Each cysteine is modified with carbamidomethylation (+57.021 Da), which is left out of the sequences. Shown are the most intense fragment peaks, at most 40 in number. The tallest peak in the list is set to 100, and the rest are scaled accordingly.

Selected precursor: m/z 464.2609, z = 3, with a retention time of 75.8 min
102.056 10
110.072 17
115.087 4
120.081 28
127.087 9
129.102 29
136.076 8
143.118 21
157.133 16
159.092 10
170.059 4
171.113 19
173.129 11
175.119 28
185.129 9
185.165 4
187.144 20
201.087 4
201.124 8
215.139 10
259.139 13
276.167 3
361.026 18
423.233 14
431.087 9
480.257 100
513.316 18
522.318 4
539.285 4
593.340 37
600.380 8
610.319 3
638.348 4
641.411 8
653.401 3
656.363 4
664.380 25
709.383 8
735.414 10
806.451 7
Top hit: VATLAEAAALGFTR - 0.99
Chemical formula: C62H103N17O19
Calculated monoisotopic mass: 1389.7616 Da
Error: -0.5 ppm
Matched intensity: 68%
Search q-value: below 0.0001
Source protein: histidine kinase (cheA4, Q1D8X0)
Residues: 193-206
Assigned peaks: 102.056 immonium E, 120.081 immonium F, 143.118 a2, 157.133 internal LA-CO, 171.113 b2, 175.119 y1, 185.129 internal LA, 187.144 internal TL-CO, 201.087 internal AE, 215.139 internal TL, 259.139 y2-NH3, 276.167 y2, 423.233 y3, 480.257 y4, 593.340 y5, 638.348 b7-H2O, 656.363 b7, 664.380 y6, 709.383 b8-H2O, 735.414 y7, 806.451 y8

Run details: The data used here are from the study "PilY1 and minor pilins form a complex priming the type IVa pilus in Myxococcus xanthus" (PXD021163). The sample derives from Myxococcus xanthus DK 1622. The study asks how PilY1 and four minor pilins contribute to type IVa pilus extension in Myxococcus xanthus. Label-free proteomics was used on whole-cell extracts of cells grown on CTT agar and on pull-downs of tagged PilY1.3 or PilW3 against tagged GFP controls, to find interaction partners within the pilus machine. Sample conditions: strain: DK1622 derivative. The digesting enzyme was trypsin. Instrument | Q Exactive.